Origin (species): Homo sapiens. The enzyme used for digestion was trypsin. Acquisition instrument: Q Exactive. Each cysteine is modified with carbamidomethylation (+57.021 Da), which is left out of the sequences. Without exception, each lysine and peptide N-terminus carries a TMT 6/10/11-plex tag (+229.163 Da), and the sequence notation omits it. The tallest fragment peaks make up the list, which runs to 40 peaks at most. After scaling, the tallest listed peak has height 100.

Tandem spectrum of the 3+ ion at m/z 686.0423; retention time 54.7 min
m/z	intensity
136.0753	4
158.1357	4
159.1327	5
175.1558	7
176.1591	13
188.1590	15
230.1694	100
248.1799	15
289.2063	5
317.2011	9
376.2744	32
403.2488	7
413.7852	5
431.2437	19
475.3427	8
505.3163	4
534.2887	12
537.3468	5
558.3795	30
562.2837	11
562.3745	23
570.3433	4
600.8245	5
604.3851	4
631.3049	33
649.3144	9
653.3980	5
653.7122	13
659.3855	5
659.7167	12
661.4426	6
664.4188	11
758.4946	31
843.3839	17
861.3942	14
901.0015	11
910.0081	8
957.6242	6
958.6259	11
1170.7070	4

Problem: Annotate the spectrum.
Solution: 376.2744 -> y1, 475.3427 -> y2, 562.3745 -> y3, 661.4426 -> y4, 758.4946 -> y5, 558.3795 -> y6++, 664.4188 -> y8++, 317.2011 -> b1, 431.2437 -> b2, 562.2837 -> b3, 631.3049 -> b4-H3PO4, 843.3839 -> b6-H3PO4, 600.8245 -> b7-H3PO4++, 289.2063 -> a1, 403.2488 -> a2, 534.2887 -> a3, 570.3433 -> internal PDK, 230.1694 -> tag ion

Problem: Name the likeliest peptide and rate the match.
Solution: SNMS(ph)PDKPVSVK
Match confidence: confident

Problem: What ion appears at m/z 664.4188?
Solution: The peak at m/z 664.4188 comes from y8++, that is, the last 8 residues (PDKPVSVK), charge 2+.

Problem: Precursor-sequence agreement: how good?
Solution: m/z calculated: 686.0421. Resulting error: +0.3 ppm.

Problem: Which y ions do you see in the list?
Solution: y1, y2, y3, y4, y5, y6 and y8.

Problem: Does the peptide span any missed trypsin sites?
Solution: No, none.